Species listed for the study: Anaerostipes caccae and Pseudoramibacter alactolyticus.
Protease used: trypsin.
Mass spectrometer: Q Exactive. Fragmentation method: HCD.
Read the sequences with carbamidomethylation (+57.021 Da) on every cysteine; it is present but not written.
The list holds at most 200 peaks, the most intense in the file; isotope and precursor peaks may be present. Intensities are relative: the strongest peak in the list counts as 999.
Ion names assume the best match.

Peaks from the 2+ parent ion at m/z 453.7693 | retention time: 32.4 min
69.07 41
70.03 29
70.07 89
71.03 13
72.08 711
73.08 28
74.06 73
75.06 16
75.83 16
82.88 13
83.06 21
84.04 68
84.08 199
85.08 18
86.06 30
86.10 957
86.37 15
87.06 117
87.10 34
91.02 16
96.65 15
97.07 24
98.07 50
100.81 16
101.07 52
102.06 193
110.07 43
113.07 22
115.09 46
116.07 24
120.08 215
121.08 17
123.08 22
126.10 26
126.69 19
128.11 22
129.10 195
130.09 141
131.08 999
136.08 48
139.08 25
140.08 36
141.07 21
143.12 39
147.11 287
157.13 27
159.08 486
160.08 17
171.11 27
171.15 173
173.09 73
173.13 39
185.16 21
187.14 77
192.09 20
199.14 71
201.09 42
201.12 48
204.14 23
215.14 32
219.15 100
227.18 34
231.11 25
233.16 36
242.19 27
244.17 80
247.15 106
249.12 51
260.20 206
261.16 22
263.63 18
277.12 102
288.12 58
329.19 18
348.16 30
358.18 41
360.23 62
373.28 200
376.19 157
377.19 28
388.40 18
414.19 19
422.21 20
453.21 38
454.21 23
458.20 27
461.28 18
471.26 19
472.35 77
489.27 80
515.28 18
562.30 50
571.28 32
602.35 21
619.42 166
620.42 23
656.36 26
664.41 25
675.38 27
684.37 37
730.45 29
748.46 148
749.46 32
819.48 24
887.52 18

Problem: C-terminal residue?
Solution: Lysine [K].

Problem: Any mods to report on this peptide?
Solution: No reportable modification.

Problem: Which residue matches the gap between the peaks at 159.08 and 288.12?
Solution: With a residue mass of 129.04, glutamate (E) matches the gap of 129.04.

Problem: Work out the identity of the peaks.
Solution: 147.11: y1 +K, 260.20: y2 +L, 373.28: y3 +I, 472.35: y4 +V, 619.42: y5 +F, 748.46: y6 +E, 159.08: b2 +SA, 288.12: b3 +E, 129.10: y1-H2O, 130.09: y1-NH3, 242.19: y2-H2O, 730.45: y6-H2O, 141.07: b2-H2O, 131.08: a2, 173.09: int(AE-CO), 201.09: int(AE), 219.15: int(FV-CO), 227.18: int(IL), 247.15: int(FV), 249.12: int(EF-CO), 277.12: int(EF), 348.16: int(AEF), 358.18: int(EFV-H2O), 360.23: int(FVI), 376.19: int(EFV), 489.27: int(EFVI), 72.08: imm V, 84.04: imm E-H2O, 84.08: imm K-NH3, 86.10: imm L/I, 102.06: imm E, 120.08: imm F, 73.08: imm V M+1, 87.10: imm L/I M+1, 121.08: imm F M+1, 160.08: b2 M+1, 377.19: int(EFV) M+1, 620.42: y5 M+1, 749.46: y6 M+1

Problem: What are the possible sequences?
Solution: SAEFVILK
Posterior probability: 99%
Probably mixed in: EGRDILIGFNPK (3+), giving 244.17: y2, 458.20: b4, 562.30: y5, 571.28: b5, 675.38: y6, 684.37: b6